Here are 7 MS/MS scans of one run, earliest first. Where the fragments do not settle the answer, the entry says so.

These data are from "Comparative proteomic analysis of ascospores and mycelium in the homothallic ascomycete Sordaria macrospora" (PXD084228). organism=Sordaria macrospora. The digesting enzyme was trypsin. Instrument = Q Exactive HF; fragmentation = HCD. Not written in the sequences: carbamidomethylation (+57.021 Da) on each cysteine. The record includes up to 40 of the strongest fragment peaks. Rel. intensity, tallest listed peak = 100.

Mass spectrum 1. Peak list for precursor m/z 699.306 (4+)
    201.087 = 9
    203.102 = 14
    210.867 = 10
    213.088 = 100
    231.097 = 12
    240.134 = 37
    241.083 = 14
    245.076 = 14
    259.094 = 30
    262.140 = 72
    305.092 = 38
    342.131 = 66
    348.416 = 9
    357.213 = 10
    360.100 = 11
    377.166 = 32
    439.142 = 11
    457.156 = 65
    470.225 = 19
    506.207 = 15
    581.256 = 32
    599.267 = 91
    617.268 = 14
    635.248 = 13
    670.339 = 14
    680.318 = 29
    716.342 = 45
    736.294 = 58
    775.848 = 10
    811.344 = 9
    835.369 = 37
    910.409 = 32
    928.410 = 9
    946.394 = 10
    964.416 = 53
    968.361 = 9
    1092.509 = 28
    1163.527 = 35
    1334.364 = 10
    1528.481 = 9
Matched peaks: {"262.140": "y2 +DK", "377.166": "y3 +D", "506.207": "y4 +E", "635.248": "y5 +E", "736.294": "y6 +T", "835.369": "y7 +V", "964.416": "y8 +E", "1092.509": "y9 +K", "1163.527": "y10 +A", "775.848": "y13^2+ +EEE", "811.344": "y14^2+ +A", "231.097": "b2 +ET", "617.268": "b5 +EKE", "716.342": "b6 +V", "928.410": "b8 +PD", "946.394": "y8-H2O", "213.088": "b2-H2O", "342.131": "b3-H2O", "470.225": "b4-H2O", "599.267": "b5-H2O", "910.409": "b8-H2O", "203.102": "a2", "201.087": "internal AE", "241.083": "internal EE-H2O", "245.076": "internal DE", "259.094": "internal EE", "357.213": "internal KEV", "360.100": "internal DED", "457.156": "internal PDED"}
Leading candidate: ETEKEVPDEDAEEEAKEVTEEDDK at M+1
Certainty: 99%

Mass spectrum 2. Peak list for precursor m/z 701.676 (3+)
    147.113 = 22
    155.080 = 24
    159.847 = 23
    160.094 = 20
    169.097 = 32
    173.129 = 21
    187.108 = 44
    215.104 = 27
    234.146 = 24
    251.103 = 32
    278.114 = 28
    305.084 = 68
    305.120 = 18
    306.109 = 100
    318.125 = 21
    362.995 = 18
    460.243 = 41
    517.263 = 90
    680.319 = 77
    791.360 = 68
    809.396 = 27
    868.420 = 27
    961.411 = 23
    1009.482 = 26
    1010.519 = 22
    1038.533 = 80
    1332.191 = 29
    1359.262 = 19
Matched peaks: {"147.113": "y1 +K", "234.146": "y2 +S", "460.243": "y4 +PE", "517.263": "y5 +G", "680.319": "y6 +Y", "1009.482": "y9 +TVQ(+0.98)", "215.104": "b2 +VD", "791.360": "y7-H2O", "961.411": "b8-H2O", "187.108": "a2"}
Leading candidate: VDYEDKTQITVQ(+0.98)YGPESK at M+2
Certainty: 60%
Alternatives: VDYEDKTQITVQYGPESK at M+3, probability 15%; VDYEDKTQ(+0.98)ITVQYGPESK at M+2, probability 15%

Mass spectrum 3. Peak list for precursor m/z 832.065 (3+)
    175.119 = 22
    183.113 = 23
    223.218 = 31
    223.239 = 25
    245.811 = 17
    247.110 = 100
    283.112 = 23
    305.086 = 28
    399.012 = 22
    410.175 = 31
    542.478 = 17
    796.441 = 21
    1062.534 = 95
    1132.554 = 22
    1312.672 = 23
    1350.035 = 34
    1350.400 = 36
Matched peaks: {"175.119": "y1 +R", "796.441": "y7", "1062.534": "y9 +HE", "1312.672": "y11 +HI", "247.110": "b2 +VM(+15.99)", "410.175": "b3 +Y", "183.113": "b2-CH4SO"}
Leading candidate: VM(+15.99)YLEDDDIAHIHEGSLNIHR at M+1
Certainty: 90%

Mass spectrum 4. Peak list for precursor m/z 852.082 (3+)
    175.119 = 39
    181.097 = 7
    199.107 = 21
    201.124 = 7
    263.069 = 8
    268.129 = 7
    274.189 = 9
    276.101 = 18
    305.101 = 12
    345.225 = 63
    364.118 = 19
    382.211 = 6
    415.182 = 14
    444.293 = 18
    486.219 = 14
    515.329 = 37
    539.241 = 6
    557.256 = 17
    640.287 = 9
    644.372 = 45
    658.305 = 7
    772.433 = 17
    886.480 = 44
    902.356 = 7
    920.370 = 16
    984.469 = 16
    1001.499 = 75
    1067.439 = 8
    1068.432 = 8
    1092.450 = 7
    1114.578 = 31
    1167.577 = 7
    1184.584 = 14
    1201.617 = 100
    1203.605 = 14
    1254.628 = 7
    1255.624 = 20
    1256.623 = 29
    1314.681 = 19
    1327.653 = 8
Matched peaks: {"175.119": "y1 +R", "274.189": "y2 +V", "345.225": "y3 +A", "444.293": "y4 +V", "515.329": "y5 +A", "644.372": "y6 +E", "772.433": "y7 +Q", "886.480": "y8 +N", "1001.499": "y9 +D", "1114.578": "y10 +L", "1201.617": "y11 +S", "658.305": "b7", "1092.450": "b11", "984.469": "y9-NH3", "1184.584": "y11-NH3", "640.287": "b7-H2O", "181.097": "internal TP-H2O", "199.107": "internal TP", "201.124": "internal LS", "263.069": "internal DM(+15.99)", "364.118": "internal TDM(+15.99)", "415.182": "internal PTSE", "486.219": "internal PTSEA", "557.256": "internal PTSEAA"}
Leading candidate: ATPTSEAATDM(+15.99)FLSLDNQEAVAVR at M+1
Certainty: 99%

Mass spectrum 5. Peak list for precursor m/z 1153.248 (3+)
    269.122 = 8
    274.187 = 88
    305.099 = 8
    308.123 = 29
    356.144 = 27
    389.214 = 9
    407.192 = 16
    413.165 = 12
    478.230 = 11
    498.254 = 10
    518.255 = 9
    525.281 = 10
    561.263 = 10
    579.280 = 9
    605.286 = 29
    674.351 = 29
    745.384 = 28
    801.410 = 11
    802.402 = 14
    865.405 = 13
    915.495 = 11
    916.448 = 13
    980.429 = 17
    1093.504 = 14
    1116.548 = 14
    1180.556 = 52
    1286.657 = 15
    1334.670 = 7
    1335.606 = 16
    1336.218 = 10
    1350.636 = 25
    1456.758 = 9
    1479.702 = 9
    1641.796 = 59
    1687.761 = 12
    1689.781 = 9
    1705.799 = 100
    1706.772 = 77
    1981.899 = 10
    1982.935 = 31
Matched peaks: {"274.187": "y2 +VR", "389.214": "y3 +D", "518.255": "y4 +E", "605.286": "y5 +S", "865.405": "y7 +M(+15.99)L", "980.429": "y8 +D", "1093.504": "y9 +L", "1180.556": "y10 +S", "1350.636": "y12 +GL", "1479.702": "y13 +E", "1705.799": "y15 +PE", "308.123": "b3 +SGY", "407.192": "b4 +V", "478.230": "b5 +A", "579.280": "b6 +T", "801.410": "y7-CH4SO", "1116.548": "y10-CH4SO", "1641.796": "y15-CH4SO", "1687.761": "y15-H2O", "561.263": "b6-H2O", "674.351": "b7-H2O", "745.384": "b8-H2O", "802.402": "b9-H2O", "915.495": "b10-H2O", "1286.657": "b15-H2O", "1456.758": "b17-H2O", "356.144": "internal PEE", "413.165": "internal PEEG"}
Leading candidate: SGYVATLAGLGVGASAVYLPEEGLSLDM(+15.99)LSEDVR at M+2
Certainty: 90%

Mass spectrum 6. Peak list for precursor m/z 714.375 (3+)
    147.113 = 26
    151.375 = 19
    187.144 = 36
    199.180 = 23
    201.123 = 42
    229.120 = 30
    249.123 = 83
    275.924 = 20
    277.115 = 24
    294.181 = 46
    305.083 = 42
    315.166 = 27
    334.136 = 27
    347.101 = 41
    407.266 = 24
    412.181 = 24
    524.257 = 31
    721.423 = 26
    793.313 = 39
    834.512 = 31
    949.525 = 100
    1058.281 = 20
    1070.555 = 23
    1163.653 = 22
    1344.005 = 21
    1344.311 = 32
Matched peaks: {"147.113": "y1 +K", "294.181": "y2 +F", "407.266": "y3 +L", "721.423": "y6 +NSL", "834.512": "y7 +L", "949.525": "y8 +D", "1163.653": "y10 +TI", "277.115": "b2 +FE", "334.136": "b3 +G", "793.313": "b7", "249.123": "a2", "1070.555": "precursor^2+", "201.123": "internal SL", "229.120": "internal DL", "315.166": "internal LNS", "347.101": "internal CAD"}
Leading candidate: FEGICADLATIDLNSLLFK at M+1
Certainty: 99%

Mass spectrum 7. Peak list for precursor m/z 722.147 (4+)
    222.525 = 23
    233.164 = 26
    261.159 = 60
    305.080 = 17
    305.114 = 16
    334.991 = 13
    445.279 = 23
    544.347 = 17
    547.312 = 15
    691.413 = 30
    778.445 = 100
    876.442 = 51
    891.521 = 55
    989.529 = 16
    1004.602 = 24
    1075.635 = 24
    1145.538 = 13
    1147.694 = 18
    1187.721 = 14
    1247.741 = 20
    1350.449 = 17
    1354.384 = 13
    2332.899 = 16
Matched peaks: {"445.279": "y4", "544.347": "y5 +V", "691.413": "y6 +F", "778.445": "y7 +S", "891.521": "y8 +L", "1004.602": "y9 +L", "1075.635": "y10 +A", "1247.741": "y12 +TA", "261.159": "b2 +IF", "876.442": "b9", "989.529": "b10 +L", "233.164": "a2"}
Leading candidate: IFITGSAADLAFAGNSTTAALLSFVQGLK at M+1
Certainty: 85%
Alternatives: other, probability 15%